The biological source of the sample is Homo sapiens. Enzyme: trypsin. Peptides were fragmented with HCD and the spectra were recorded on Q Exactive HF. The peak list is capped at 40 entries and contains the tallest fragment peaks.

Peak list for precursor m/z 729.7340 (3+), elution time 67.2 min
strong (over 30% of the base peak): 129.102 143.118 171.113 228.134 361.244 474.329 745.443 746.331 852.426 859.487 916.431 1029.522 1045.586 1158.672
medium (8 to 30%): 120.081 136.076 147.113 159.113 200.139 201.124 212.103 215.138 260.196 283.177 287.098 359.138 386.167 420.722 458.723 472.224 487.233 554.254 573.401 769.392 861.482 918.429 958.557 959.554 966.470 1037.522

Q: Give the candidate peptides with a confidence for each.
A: VAGMAKPNM[+15.9949]IISVNGDVITIK (85%) or VAGM[+15.9949]AKPNMIISVNGDVITIK (15%)

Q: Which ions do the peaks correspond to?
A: {"1045.586": "y10", "171.113": "b2", "143.118": "a2", "916.431": "b9", "859.487": "y8", "129.102": "y1-H2O", "361.244": "y3", "1029.522": "b10", "1158.672": "y11", "228.134": "b3", "745.443": "y7", "474.329": "y4", "200.139": "a3", "359.138": "internal-PNM[+15.9949]", "458.723": "b9++", "573.401": "y5", "386.167": "internal-VNGD", "147.113": "y1", "260.196": "y2", "959.554": "y9 M+1", "487.233": "internal-KPNM[+15.9949]", "472.224": "internal-PNM[+15.9949]I", "287.098": "internal-NGD", "958.557": "y9", "201.124": "internal-IS", "212.103": "internal-PN", "215.138": "internal-IT"}